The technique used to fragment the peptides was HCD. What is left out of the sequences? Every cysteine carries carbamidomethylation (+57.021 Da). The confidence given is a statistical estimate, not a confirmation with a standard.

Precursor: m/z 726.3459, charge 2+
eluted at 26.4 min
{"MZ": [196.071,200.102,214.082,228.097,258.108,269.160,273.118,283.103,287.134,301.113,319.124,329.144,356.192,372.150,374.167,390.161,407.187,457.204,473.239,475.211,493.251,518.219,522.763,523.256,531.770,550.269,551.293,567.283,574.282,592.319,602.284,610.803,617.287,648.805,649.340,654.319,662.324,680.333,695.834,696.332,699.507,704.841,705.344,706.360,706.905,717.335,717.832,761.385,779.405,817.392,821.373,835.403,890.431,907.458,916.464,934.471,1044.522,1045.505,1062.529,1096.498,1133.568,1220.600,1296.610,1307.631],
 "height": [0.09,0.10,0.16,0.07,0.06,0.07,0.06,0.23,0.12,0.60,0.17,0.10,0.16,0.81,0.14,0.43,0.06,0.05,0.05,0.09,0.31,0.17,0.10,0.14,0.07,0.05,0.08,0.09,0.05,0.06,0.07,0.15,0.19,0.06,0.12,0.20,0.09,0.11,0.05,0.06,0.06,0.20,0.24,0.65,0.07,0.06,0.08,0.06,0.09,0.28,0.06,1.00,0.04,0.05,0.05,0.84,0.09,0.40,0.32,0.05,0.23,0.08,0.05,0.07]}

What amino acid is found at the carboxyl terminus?
Histidine, H.

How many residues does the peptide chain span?
It has 14 residues.

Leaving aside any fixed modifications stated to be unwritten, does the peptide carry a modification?
Yes. Modification list: carbamylation on the N-terminus.

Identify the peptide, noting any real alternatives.
[+43.0058]-TSSAQVEGGVHSLH
Estimated confidence: 0.99

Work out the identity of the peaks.
200.102 is AQ internal, 214.082 is b2-18, 269.160 is y2, 287.134 is SAQ internal, 301.113 is b3-18, 319.124 is b3, 356.192 is y3, 372.150 is b4-18, 374.167 is SSAQ internal, 390.161 is b4, 493.251 is y4, 518.219 is b5, 522.763 is y10-18^2, 523.256 is y10-17^2, 531.770 is y10^2, 567.283 is y11^2, 592.319 is y5, 602.284 is y12-17^2, 610.803 is y12^2, 617.287 is b6, 648.805 is b13^2, 649.340 is y6, 654.319 is y13^2, 706.360 is y7, 717.335 is parent-18^2, 717.832 is parent-17^2, 817.392 is y8-18, 835.403 is y8, 916.464 is y9-18, 934.471 is y9, 1044.522 is y10-18, 1045.505 is y10-17, 1062.529 is y10, 1096.498 is b11, 1133.568 is y11, 1220.600 is y12, 1296.610 is b13, 1307.631 is y13

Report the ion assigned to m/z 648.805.
For m/z 648.805, the assignment is b13^2: the first 13 residues (TSSAQVEGGVHSL), charge 2+.

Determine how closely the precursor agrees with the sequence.
Calculated m/z: 726.3473; error: -1.9 ppm.